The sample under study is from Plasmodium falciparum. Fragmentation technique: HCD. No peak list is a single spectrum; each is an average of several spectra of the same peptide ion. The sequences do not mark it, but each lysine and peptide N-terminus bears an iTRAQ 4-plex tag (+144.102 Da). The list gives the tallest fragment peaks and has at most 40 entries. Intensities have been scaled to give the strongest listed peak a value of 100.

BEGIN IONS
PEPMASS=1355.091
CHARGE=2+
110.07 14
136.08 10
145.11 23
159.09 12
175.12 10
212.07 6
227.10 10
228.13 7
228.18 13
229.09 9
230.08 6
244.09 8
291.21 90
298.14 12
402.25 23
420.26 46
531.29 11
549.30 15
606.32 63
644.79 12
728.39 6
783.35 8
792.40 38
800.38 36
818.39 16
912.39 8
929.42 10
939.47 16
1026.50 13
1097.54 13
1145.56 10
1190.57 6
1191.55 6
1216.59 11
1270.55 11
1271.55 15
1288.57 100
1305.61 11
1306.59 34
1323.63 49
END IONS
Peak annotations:
mz,ion
145.11,cleaved tag
159.09,W immonium
227.10,internal-PE
230.08,internal-ND
291.21,y1
298.14,internal-PEA
402.25,y2-H2O
420.26,y2
531.29,y3-H2O
549.30,y3
606.32,y4
644.79,b10-H3PO4²⁺
792.40,y5
800.38,b6-H3PO4
929.42,b7-H3PO4
939.47,y6
1026.50,y7
1097.54,y8
1288.57,b10-H3PO4
1305.61,y10-H2O
1323.63,y10
Hits:
  SNS[+79.9663]RNDEMLDPEASFWGEEK - about even
  S[+79.9663]NSRNDEMLDPEASFWGEEK - about even
The fragments leave the site open.